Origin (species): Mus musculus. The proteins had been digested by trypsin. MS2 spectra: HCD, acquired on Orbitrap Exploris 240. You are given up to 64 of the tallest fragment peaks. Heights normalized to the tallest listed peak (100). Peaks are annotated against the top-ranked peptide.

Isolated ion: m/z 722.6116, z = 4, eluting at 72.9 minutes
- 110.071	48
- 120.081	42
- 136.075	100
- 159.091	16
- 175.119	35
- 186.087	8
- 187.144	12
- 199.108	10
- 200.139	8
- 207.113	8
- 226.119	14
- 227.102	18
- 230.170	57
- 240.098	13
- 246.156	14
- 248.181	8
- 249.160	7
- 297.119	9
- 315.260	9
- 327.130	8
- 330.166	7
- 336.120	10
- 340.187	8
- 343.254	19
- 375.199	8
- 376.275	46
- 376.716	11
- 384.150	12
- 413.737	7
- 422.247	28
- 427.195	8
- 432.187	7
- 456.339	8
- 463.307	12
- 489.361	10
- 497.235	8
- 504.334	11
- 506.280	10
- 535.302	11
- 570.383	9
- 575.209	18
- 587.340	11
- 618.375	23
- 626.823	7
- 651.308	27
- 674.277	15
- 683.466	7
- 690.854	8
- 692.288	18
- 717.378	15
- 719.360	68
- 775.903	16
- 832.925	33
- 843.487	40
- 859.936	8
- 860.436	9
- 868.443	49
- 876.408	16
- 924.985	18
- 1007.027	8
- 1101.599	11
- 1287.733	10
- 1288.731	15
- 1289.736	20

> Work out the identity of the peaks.
y1 +R 175.119 | y2 +A 246.156 | y3 +E 375.199 | y5 +FE 651.308 | y8^2 +K[TMT6plex]ED 626.823 | y9^2 +Q 690.854 | y10^2 +G 719.360 | y11^2 +I 775.903 | y12^2 +N 832.925 | y13^2 +A 868.443 | y14^2 +L 924.985 | b6 692.288 | b8 +IA 876.408 | y13-17^2 859.936 | b2-18 240.098 | b3-18 297.119 | b5-18 575.209 | b6-18 674.277 | internal-QG 186.087 | internal-GYD 336.120 | immonium F 120.081 | immonium Y 136.075 | intact tag 230.170 | y13-17^2 13C 860.436

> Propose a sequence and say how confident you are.
- EQGYDVIAYLANIGQK[TMT6plex]EDFEEAR (confidence 0.99)

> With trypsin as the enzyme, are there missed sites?
Missed cleavages: 1; C-terminal to K16.

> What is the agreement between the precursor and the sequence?
Using the theoretical m/z of 722.6132, one obtains an error of -2.3 ppm.